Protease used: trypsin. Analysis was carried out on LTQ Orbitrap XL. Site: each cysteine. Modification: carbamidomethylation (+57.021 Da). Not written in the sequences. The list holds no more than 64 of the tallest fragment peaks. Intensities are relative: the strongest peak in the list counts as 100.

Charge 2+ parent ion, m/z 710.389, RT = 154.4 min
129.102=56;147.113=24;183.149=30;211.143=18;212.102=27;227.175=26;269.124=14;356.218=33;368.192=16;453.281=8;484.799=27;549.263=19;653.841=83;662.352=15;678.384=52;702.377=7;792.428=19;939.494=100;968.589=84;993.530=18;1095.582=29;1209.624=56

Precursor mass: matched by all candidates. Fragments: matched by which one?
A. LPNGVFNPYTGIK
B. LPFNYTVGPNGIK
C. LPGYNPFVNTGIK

(A)
For the b and y ions, the match counts are 8 for A, 4 for B and 4 for C.

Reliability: 90%
Peak annotations:
939.49: y8
653.84: y12^2
1209.62: y11
129.10: y1-H2O
678.38: y6
183.15: a2
1095.58: y10
212.10: internal-PN
147.11: y1
792.43: y7
211.14: b2
368.19: internal-PNGV
269.12: internal-PNG